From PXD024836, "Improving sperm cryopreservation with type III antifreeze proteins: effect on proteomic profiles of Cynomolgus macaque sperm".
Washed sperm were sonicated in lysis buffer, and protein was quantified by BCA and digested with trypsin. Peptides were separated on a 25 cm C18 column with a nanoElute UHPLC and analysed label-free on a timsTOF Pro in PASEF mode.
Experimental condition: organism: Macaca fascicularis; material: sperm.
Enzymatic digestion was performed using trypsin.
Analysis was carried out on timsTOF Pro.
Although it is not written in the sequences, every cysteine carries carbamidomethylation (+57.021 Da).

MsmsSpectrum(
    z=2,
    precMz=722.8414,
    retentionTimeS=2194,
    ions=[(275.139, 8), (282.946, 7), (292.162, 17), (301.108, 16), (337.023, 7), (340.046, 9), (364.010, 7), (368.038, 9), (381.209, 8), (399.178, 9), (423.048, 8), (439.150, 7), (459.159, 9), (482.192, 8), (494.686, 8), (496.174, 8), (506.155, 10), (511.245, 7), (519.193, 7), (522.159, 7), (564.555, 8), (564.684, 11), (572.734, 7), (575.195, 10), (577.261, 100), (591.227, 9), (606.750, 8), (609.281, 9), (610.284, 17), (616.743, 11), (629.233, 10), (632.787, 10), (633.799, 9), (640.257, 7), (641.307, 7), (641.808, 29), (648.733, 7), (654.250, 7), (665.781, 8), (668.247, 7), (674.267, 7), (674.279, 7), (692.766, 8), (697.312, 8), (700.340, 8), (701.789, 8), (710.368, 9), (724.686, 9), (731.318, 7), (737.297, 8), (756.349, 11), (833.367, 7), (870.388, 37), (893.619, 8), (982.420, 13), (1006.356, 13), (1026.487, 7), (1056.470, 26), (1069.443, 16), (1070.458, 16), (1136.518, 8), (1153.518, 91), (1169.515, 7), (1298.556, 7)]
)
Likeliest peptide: YKPWNFGQ[Deamidated]FEK
Estimated confidence: 90%
Mods: deamidation on Q8
Theoretical neutral mass: 1443.6823 Da
Mass error: -9.7 ppm
Bonds covered: 8 of 10
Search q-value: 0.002
Explained peaks: 577.26 -> y9^2, 1153.52 -> y9, 870.39 -> y7, 1056.47 -> y8, 292.16 -> b2, 756.35 -> y6, 609.28 -> y5, 275.14 -> b2-NH3, 1298.56 -> b10, 641.31 -> y10^2, 1169.52 -> b9